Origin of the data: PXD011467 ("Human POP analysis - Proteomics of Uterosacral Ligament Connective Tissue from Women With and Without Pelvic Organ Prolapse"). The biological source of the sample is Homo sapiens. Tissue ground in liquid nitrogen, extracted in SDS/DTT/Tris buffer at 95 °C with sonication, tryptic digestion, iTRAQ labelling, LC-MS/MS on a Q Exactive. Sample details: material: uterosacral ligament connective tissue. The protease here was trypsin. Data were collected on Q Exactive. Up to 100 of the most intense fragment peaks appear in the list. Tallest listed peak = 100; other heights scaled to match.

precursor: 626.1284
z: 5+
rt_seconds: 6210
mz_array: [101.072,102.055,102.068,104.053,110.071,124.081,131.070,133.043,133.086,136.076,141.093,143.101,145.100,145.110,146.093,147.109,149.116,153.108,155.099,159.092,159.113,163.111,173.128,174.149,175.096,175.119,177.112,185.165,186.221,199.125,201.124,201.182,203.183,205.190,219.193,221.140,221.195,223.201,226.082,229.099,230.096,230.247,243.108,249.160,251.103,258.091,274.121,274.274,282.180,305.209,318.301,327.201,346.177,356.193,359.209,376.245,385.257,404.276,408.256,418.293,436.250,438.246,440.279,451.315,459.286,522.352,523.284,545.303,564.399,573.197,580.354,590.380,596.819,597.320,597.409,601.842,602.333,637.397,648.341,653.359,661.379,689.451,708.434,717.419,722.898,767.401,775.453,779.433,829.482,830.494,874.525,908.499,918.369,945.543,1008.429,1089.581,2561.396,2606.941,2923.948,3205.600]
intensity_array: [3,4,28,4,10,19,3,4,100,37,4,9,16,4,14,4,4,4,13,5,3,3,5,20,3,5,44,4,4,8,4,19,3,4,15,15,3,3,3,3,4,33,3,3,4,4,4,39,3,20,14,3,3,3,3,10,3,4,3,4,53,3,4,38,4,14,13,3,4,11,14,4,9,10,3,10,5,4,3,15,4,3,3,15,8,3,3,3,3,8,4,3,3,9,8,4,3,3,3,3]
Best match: [iTRAQ8plex]-MPC[Carbamidomethyl]AEDYLSVVLNQLC[Carbamidomethyl]VLHEK[iTRAQ8plex] (confidence 0.99)
Modified residues: an iTRAQ 8-plex tag on the N-terminus, carbamidomethylation on C3, carbamidomethylation on C16 and an iTRAQ 8-plex tag on K21 | Intensity explained: 27% | Neutral mass: 3125.606 Da
Fragment ions:
102.055	E immonium
104.053	M immonium
110.071	H immonium
133.043	C(cam) immonium
136.076	Y immonium
305.209	tag ion
327.201	internal VLN
359.209	y3++
408.256	a1
436.250	b1
451.315	y1
545.303	y6++
580.354	y2
601.842	y7++
717.419	y3
722.898	y9++
779.433	y10++
830.494	y4
1008.429	b6
1089.581	y6